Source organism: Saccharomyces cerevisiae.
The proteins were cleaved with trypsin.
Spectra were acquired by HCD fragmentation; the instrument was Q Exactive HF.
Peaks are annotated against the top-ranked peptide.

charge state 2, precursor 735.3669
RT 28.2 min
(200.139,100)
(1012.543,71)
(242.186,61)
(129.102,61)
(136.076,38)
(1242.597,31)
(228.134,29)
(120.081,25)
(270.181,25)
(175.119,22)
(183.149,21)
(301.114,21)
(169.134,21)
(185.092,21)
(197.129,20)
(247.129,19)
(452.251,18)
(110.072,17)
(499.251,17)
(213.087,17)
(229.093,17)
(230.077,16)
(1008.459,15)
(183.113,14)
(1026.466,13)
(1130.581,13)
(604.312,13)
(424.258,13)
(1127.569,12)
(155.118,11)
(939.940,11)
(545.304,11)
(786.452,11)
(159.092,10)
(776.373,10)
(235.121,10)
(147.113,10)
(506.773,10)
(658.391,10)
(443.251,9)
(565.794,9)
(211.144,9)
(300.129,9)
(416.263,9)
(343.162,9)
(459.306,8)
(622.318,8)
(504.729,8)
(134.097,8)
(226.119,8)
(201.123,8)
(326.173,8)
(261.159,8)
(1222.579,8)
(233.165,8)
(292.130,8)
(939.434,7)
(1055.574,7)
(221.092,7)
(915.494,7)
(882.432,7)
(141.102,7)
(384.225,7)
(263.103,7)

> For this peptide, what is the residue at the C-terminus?
That is arginine (R).

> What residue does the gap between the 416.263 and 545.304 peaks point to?
The distance between the peaks is 129.041, which fits the residue mass of glutamate (E), 129.043.

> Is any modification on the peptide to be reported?
No.

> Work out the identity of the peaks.
mz,ion
175.12,y1
416.26,y3
545.30,y4
658.39,y5
786.45,y6
915.49,y7
1012.54,y8
506.77,y8^2
1127.57,y9
1242.60,y10
228.13,b2
343.16,b3
200.14,a2
499.25,int QLEQ

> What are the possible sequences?
NIDDPEQLEQIR - 0.99

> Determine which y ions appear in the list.
y1, y3, y4, y5, y6, y7, y8, y9 and y10.

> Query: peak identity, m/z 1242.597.
m/z 1242.597 = y10; the last 10 residues (DDPEQLEQIR), charge 1+.

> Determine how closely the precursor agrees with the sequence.
The m/z calculates to 735.3652, so the error is +2.4 ppm.

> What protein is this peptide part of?
T-complex protein 1 subunit alpha (TCP1, P12612), residues 263 to 274.